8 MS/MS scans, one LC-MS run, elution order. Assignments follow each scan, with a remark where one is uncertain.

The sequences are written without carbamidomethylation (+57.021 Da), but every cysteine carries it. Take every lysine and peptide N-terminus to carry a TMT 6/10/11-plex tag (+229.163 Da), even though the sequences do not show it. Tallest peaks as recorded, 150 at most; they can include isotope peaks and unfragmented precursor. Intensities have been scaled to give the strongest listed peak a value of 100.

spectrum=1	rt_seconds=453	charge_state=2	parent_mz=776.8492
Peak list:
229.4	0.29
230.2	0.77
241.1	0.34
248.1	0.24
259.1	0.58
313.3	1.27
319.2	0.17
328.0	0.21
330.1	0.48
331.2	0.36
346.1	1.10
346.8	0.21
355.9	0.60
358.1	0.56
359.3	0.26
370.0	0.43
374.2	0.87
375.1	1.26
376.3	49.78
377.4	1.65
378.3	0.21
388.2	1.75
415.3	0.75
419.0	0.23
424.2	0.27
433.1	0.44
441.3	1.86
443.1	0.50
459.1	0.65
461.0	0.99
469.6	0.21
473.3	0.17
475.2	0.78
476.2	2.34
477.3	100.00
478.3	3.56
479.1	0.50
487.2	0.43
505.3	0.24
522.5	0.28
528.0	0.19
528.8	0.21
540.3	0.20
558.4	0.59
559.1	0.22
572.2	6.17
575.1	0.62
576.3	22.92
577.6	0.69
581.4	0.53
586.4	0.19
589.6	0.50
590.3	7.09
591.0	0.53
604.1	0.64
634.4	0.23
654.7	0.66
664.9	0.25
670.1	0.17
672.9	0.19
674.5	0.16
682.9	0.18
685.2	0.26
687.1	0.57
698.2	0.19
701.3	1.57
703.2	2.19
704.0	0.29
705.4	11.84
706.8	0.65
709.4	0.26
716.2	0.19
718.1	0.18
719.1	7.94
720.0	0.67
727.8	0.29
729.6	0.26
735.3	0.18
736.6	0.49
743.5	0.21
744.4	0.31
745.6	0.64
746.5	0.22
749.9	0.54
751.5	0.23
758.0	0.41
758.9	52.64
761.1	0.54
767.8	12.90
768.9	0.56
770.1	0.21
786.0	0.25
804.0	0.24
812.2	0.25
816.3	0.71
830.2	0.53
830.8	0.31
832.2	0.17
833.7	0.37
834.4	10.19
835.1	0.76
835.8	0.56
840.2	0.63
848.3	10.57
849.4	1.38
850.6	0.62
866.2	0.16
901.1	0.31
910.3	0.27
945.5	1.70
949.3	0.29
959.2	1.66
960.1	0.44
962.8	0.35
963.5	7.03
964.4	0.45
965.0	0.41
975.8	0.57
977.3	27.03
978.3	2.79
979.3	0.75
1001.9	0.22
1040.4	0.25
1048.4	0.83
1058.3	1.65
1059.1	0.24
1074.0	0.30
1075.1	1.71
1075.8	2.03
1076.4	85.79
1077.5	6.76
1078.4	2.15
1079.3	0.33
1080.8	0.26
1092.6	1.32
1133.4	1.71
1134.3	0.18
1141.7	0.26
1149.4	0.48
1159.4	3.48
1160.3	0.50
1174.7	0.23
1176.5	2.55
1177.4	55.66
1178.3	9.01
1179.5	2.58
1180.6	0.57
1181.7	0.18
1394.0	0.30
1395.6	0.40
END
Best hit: unassigned

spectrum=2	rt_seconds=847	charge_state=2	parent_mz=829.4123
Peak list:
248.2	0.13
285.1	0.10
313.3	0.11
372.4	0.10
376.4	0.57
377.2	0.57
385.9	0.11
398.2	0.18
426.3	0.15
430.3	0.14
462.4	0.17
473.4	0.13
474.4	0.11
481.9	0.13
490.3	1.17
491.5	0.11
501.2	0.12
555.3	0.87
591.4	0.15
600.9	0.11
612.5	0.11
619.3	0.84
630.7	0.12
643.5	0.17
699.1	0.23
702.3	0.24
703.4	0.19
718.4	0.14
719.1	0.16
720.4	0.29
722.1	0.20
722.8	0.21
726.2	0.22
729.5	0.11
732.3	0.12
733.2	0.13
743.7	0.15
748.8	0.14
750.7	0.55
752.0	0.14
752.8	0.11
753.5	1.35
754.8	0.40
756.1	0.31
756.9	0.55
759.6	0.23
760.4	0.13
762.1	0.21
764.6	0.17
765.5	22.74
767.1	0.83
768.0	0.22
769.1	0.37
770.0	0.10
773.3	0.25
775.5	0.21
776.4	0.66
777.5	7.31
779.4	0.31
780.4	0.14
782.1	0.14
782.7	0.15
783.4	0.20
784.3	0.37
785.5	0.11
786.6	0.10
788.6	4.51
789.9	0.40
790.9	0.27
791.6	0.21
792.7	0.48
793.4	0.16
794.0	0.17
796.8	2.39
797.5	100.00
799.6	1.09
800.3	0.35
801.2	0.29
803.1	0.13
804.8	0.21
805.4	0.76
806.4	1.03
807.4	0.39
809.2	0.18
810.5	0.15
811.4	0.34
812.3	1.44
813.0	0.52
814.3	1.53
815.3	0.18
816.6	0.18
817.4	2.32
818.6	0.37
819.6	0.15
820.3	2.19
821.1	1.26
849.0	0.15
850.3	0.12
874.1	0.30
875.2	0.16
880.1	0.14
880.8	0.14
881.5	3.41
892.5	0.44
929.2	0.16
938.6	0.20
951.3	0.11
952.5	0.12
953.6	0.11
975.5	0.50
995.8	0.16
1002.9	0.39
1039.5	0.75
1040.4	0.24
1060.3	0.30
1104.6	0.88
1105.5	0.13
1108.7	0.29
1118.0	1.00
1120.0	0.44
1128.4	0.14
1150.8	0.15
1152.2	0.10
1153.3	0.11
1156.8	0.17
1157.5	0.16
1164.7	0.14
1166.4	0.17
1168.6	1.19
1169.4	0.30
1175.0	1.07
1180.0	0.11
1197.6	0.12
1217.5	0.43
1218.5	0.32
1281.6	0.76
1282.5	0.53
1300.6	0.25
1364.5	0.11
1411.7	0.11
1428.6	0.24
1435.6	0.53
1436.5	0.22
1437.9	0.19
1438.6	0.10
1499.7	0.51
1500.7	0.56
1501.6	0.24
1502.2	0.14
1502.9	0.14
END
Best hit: M(ox)IEM(ox)DGTENK
Confidence in the match: fairly high
Annotated peaks:
mz,ion
777.5,y(5)+
820.3,precursor-H2O++
881.5,b(5)+

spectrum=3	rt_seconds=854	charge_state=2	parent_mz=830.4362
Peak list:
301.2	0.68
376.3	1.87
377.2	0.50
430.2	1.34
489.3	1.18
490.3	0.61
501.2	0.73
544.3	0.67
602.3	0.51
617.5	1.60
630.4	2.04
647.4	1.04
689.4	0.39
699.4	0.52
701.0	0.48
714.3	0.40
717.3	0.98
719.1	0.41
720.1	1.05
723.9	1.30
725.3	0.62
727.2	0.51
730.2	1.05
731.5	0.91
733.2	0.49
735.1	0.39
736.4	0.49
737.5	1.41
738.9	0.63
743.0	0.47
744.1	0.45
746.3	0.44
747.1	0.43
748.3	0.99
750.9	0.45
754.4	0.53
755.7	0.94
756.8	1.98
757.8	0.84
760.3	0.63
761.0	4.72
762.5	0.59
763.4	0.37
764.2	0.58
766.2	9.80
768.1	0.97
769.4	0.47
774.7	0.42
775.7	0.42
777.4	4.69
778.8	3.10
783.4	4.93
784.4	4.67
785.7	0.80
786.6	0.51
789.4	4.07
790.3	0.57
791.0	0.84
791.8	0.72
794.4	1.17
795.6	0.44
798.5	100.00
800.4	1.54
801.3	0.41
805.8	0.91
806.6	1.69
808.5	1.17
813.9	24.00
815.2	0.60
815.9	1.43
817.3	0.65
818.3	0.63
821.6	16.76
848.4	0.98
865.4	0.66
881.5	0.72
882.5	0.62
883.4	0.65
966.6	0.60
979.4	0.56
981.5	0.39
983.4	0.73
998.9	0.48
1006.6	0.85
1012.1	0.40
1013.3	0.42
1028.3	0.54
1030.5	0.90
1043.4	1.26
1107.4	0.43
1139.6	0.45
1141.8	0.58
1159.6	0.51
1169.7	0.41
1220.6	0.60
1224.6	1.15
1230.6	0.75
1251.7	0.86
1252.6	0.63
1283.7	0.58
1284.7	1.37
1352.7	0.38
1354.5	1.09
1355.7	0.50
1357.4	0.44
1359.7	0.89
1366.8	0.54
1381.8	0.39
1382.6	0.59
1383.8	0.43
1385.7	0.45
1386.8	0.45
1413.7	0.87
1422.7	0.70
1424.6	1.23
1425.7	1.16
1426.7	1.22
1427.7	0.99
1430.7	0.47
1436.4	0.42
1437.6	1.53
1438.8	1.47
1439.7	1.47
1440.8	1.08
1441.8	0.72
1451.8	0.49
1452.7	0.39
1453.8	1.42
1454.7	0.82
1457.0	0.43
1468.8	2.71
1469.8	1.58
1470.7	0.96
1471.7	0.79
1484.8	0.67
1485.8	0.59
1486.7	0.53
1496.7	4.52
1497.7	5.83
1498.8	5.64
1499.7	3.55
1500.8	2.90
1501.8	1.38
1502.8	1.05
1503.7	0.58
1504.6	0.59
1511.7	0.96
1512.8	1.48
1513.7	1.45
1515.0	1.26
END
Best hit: unassigned

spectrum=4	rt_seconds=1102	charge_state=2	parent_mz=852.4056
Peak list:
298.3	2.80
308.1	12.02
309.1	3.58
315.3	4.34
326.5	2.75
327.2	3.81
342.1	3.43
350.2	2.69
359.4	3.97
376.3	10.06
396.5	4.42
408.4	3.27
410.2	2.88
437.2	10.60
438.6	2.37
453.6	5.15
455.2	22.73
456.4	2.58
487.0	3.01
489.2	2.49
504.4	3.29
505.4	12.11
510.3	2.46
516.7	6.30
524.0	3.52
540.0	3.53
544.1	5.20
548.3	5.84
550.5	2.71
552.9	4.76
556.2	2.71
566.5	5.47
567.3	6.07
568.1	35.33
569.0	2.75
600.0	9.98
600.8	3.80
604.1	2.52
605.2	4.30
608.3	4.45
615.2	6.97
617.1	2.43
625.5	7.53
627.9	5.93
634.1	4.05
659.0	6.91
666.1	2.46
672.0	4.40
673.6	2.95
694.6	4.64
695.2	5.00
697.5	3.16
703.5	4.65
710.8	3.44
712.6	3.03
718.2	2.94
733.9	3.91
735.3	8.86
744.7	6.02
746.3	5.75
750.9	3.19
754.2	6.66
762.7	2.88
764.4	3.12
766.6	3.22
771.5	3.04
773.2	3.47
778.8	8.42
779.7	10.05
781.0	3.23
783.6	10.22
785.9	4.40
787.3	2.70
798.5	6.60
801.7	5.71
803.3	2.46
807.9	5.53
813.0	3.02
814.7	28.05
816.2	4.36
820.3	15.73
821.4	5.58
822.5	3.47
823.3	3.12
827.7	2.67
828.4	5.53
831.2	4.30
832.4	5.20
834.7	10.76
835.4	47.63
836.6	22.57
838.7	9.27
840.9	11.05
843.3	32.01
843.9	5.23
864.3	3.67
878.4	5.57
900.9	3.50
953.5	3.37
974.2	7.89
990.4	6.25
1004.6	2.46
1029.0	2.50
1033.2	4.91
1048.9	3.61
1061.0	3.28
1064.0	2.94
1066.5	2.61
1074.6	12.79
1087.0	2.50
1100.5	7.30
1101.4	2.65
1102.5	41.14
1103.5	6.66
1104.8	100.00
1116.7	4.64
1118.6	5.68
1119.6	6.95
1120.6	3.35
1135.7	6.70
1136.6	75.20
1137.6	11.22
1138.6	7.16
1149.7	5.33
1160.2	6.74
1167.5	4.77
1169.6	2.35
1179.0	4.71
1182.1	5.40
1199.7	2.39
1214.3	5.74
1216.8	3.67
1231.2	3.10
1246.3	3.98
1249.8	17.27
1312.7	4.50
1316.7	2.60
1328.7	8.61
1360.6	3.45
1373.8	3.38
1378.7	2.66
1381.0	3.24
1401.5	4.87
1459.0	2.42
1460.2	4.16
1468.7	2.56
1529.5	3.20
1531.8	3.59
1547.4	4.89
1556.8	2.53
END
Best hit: unknown

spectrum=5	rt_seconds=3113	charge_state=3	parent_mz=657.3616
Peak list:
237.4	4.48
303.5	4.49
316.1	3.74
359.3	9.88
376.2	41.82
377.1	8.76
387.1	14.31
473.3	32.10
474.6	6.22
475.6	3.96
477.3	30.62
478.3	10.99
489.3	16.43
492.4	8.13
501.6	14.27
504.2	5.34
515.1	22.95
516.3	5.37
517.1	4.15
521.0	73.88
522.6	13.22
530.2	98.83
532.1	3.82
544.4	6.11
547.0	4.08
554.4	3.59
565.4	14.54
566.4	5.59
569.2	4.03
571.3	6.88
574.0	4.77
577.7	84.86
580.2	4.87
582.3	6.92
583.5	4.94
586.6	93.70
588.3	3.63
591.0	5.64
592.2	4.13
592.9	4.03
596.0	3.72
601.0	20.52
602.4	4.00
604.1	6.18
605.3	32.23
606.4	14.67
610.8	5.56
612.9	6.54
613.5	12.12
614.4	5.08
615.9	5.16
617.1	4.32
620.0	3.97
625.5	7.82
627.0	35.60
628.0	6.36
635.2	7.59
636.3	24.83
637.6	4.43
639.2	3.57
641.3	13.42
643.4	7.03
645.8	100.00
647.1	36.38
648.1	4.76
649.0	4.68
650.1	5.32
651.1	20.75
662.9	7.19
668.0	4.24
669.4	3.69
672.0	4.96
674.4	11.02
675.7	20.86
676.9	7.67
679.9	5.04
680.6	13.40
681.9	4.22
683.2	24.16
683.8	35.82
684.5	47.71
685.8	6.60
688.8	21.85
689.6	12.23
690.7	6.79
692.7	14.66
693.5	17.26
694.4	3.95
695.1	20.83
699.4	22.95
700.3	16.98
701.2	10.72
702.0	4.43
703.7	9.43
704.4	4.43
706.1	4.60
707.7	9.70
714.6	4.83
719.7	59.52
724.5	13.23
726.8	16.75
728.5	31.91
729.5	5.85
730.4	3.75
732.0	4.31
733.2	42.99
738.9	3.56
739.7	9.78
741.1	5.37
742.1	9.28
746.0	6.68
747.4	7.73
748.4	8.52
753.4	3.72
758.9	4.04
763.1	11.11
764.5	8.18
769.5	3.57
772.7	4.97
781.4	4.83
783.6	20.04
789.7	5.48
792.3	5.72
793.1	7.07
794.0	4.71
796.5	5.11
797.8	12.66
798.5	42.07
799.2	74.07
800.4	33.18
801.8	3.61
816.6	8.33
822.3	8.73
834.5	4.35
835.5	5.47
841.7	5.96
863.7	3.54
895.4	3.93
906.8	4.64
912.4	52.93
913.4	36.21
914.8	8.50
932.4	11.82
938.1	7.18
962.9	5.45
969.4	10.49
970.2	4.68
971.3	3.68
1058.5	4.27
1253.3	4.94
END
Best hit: no reliable match

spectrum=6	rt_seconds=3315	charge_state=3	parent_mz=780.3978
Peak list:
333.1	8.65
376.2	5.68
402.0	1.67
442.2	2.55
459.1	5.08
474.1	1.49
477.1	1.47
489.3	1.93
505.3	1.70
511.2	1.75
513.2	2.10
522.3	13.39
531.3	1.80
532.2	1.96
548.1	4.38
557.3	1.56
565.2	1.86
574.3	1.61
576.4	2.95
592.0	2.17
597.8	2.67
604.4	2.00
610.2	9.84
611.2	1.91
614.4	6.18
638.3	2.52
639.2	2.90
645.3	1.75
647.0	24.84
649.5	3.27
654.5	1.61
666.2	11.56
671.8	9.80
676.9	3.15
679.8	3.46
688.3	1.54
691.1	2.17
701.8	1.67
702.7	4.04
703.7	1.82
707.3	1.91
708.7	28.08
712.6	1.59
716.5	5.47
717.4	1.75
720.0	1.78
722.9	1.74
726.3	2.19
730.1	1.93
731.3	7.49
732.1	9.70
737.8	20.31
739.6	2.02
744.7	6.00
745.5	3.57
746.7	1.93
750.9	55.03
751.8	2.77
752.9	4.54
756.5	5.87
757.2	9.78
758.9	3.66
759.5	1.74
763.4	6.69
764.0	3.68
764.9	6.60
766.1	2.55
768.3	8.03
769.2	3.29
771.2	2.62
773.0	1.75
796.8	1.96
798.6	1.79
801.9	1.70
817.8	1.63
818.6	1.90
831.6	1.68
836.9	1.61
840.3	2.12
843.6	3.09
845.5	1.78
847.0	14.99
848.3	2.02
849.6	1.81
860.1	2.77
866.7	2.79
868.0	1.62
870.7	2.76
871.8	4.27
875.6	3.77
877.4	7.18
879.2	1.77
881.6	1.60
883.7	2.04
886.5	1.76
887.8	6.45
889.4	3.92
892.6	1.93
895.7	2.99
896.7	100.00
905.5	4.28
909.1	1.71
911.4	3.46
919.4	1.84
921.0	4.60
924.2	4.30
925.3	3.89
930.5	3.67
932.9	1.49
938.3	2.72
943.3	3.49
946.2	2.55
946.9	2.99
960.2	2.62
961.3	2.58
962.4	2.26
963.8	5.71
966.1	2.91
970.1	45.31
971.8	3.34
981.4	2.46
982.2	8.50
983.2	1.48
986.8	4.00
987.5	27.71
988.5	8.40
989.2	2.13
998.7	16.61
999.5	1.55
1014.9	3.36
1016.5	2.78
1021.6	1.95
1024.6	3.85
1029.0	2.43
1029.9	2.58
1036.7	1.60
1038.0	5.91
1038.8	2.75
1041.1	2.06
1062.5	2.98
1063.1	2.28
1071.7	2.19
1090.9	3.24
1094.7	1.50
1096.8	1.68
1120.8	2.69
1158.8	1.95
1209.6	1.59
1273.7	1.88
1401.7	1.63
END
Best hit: unidentified

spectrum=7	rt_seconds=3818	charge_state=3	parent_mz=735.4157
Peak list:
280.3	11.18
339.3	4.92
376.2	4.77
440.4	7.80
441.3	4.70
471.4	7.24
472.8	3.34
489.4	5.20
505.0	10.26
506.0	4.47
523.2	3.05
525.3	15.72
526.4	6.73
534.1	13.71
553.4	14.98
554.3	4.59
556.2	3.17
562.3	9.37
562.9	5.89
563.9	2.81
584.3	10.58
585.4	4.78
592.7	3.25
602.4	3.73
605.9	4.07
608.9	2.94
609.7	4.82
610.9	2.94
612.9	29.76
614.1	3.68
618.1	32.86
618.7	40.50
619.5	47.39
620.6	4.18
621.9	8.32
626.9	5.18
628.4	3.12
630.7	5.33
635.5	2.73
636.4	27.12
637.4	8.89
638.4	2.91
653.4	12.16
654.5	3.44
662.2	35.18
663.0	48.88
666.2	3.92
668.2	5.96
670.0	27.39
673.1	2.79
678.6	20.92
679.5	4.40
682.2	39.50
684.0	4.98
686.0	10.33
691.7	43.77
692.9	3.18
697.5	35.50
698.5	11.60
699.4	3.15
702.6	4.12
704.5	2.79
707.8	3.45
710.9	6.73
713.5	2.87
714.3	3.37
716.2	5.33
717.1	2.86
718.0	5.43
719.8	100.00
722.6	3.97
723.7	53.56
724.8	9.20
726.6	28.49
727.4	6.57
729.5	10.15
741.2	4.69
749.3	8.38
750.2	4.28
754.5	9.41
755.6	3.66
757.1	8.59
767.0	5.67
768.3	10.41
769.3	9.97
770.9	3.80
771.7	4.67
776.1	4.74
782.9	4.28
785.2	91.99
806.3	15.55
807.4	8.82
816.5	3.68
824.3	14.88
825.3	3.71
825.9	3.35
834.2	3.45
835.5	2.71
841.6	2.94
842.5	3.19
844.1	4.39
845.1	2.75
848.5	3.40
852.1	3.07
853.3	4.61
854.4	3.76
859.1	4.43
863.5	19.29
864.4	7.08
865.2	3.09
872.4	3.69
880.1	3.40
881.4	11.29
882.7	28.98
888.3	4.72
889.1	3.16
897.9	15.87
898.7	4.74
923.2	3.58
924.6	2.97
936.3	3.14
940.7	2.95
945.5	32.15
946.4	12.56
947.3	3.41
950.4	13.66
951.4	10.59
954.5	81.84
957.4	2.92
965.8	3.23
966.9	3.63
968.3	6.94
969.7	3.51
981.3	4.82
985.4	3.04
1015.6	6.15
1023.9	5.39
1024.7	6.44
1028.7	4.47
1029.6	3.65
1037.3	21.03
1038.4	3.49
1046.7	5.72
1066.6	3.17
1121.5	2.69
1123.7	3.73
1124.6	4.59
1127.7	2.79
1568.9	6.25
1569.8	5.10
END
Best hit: not identified

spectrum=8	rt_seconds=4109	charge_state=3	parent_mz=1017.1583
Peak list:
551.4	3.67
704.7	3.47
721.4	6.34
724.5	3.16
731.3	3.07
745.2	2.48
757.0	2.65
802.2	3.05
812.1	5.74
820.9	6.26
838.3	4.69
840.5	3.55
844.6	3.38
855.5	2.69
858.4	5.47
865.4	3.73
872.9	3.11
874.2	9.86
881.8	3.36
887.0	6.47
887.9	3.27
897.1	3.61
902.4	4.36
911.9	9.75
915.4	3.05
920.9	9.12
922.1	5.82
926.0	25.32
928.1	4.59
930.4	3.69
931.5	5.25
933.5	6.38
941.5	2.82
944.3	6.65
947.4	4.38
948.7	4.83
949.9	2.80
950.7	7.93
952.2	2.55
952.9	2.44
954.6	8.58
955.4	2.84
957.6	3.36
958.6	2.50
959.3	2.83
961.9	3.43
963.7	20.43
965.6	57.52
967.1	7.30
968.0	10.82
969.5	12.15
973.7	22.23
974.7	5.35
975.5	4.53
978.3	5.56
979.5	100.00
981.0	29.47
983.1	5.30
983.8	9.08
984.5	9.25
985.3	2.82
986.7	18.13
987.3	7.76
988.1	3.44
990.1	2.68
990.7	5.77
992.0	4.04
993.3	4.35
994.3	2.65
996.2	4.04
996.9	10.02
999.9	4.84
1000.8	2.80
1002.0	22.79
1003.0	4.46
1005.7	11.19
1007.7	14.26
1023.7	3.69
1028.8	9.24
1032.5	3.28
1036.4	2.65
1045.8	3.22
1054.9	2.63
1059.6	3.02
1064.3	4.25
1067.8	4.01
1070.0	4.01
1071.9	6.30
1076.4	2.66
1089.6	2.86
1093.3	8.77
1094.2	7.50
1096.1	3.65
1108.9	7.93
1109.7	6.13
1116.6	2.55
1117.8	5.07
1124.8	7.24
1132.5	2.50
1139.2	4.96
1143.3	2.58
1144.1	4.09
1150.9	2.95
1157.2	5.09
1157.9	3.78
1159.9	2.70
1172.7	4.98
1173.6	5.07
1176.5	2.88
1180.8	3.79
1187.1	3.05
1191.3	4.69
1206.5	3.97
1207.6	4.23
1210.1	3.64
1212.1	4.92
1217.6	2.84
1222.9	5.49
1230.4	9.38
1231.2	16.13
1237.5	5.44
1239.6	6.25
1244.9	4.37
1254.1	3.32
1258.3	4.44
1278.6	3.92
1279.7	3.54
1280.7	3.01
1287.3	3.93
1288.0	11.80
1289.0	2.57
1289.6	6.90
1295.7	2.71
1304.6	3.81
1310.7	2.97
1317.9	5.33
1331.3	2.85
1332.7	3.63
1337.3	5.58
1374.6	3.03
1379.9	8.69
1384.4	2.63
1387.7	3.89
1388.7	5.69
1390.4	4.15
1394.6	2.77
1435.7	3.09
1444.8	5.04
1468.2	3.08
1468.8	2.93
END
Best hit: no reliable match

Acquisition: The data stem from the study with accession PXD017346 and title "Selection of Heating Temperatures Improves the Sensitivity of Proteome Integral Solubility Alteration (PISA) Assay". Organism of origin: Homo sapiens. The sample: material: cell line lysate. Protein cleavage by trypsin. The mass spectrometer used was Orbitrap Fusion, with CID as the fragmentation method. Expect fragment mass errors of up to 0.5 m/z.